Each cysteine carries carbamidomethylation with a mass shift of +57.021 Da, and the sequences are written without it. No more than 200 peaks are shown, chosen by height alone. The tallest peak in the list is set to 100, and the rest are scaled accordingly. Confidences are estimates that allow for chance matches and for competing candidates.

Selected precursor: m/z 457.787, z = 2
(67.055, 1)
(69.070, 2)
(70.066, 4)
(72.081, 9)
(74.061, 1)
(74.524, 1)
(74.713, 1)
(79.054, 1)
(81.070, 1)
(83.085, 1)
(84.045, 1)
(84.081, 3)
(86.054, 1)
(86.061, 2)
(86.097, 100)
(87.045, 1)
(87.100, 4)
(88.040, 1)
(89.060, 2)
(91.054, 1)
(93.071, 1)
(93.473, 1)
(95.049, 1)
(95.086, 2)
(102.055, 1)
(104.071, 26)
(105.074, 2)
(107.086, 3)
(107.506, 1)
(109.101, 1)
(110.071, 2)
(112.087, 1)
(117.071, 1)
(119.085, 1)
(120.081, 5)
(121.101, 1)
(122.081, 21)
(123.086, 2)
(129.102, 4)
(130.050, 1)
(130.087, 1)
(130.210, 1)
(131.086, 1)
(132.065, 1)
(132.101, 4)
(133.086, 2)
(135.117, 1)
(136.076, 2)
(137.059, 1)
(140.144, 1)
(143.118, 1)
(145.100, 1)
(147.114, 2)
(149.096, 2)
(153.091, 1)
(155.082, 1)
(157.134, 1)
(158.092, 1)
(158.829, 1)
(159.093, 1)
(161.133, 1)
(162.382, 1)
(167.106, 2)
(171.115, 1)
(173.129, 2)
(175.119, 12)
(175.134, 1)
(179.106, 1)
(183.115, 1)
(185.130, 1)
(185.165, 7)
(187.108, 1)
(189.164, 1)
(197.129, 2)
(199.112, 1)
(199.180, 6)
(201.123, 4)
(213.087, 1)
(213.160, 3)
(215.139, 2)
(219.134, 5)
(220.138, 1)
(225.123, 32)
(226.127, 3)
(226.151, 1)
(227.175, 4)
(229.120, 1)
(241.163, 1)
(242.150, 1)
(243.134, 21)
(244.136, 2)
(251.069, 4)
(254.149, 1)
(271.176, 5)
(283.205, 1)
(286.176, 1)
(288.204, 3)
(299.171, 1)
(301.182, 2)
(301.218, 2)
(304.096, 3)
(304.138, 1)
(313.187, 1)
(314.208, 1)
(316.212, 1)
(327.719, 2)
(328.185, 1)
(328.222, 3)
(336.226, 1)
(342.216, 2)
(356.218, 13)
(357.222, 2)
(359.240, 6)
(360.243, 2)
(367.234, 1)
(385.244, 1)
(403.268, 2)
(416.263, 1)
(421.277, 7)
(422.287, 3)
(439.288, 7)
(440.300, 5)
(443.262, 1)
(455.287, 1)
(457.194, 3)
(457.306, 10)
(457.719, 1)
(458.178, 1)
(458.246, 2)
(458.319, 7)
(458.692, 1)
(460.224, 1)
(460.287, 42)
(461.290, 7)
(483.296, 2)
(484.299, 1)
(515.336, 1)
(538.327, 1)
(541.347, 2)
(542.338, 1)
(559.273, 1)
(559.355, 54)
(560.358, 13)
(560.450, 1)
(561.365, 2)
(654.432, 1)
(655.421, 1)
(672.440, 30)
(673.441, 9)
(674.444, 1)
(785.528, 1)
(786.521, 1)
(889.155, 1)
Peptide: (ac)-SILVTALR
Match confidence: 0.99
Alternative assignments: none
Modifications: acetylation on the N-terminus
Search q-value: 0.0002
Measured neutral mass: 913.559 Da
Peak assignments: 86.097: imm. L/I | 559.355: y5 | 460.287: y4 | 225.123: b2-H2O | 672.440: y6 | 243.134: b2 | 560.358: y5 M+1 | 356.218: b3 | 175.119: y1 | 72.081: imm. V | 673.441: y6 M+1 | 185.165: internal LV-CO | 461.290: y4 M+1 | 199.180: internal IL-CO | 359.240: y3 | 271.176: y2-NH3 | 87.100: imm. L/I M+1 | 201.123: internal VT | 227.175: internal IL | 226.127: b2-H2O M+1 | 328.222: a3 | 213.160: internal LV | 288.204: y2 | 173.129: internal VT-CO | 541.347: y5-H2O | 215.139: a2 | 357.222: b3 M+1 | 342.216: y3-NH3 | 244.136: b2 M+1 | 327.719: y6-H2O²⁺ | 561.365: y5 M+2 | 360.243: y3 M+1 | 158.092: y1-NH3 | 674.444: y6 M+2 | 102.055: a1 | 443.262: y4-NH3 | 314.208: internal LVT | 654.432: y6-H2O | 185.130: internal AL | 74.061: imm. T | 157.134: internal AL-CO | 130.050: b1 | 785.528: y7 | 286.176: internal TAL | 112.087: imm. R-NH3 | 385.244: internal LVTA | 538.327: b5-H2O | 455.287: b4

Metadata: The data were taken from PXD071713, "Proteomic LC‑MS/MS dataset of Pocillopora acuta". Sample organism: Pocillopora acuta. The enzyme used for digestion was trypsin. The mass spectrometer used was Q Exactive HF, with HCD as the fragmentation method.